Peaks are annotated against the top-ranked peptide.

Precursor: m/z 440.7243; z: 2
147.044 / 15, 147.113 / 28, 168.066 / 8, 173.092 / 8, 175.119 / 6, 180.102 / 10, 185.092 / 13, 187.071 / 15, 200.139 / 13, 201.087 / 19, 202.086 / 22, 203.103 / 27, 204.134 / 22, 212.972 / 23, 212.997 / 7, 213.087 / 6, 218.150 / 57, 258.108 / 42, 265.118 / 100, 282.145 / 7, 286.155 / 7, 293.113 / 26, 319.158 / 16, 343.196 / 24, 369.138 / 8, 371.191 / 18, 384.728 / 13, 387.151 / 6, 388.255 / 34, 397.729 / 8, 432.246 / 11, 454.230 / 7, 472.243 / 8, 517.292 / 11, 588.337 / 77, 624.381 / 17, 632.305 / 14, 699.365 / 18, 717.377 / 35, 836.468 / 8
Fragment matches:
y1+: 147.113
internal EA-CO: 173.092
internal EG: 187.071
y2-H2O+: 200.139
internal EA: 201.087
y2+: 218.150
internal AEG: 258.108
a2+: 265.118
y6-NH3++: 286.155
b2+: 293.113
internal AEGI: 371.191
internal EAEG: 387.151
y4+: 388.255
y6+: 588.337
y7-H2O+: 699.365
y7+: 717.377
Best hit: YEAEGIAK (99%)
Modifications: none
Molecular formula: C39H61N9O14
Calculated monoisotopic mass: 879.4338 Da
Mass error: +0.3 ppm
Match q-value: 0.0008
Source protein: Methylcrotonoyl-CoA carboxylase beta chain, mitochondrial (MCCC2, Q9HCC0)
Organism: Homo sapiens
Stretches of unproven order: A3-E4, G5-I6

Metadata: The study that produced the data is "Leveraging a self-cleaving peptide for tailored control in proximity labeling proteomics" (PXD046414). The sample was taken from Homo sapiens. Sample details: material: cells; extract: streptavidin pull-down of biotinylated proteins. The peptides result from digestion with trypsin. Source instrument: Q Exactive HF. Peaks come from MaxQuant's processed lists, in which most multiply charged fragments are given as 1+.